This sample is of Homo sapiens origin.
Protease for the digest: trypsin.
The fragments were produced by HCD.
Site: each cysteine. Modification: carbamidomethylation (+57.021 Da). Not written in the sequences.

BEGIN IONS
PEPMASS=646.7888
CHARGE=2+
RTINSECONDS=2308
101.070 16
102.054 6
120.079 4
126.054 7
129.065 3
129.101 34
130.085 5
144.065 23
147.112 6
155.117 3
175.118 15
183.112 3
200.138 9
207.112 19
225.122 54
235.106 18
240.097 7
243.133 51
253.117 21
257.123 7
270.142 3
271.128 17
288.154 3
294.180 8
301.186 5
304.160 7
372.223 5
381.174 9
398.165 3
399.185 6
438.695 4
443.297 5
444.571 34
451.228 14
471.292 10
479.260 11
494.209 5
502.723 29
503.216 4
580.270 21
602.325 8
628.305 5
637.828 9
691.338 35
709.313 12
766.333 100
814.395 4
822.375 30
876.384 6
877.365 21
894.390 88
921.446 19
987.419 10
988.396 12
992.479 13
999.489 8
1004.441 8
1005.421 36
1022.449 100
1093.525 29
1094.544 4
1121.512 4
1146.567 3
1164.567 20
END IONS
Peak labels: 101.070 [Imm-Q]; 102.054 [Imm-E]; 120.079 [Imm-F]; 144.065 [a1]; 175.118 [y1]; 243.133 [a2]; 253.117 [b2-18]; 257.123 [QQ internal]; 271.128 [b2]; 304.160 [y2]; 381.174 [b3-18]; 399.185 [b3]; 438.695 [y7-18^2]; 451.228 [y3]; 502.723 [y8-18^2]; 503.216 [y8-17^2]; 580.270 [y4]; 709.313 [y5]; 766.333 [y6]; 876.384 [y7-18]; 877.365 [y7-17]; 894.390 [y7]; 1004.441 [y8-18]; 1005.421 [y8-17]; 1022.449 [y8]; 1121.512 [y9]
Likeliest peptide: (+42.01)-EVQQGEEFER, almost certain, 99%
Chemical formula: C54H81N15O22
Monoisotopic mass: 1291.5681 Da
Mass error: -3.9 ppm
Backbone bonds with an ion: 9 of 9
Protein match: Adenylate kinase isoenzyme 1 (AK1, P00568)
Precursor neutral mass: 1291.563 Da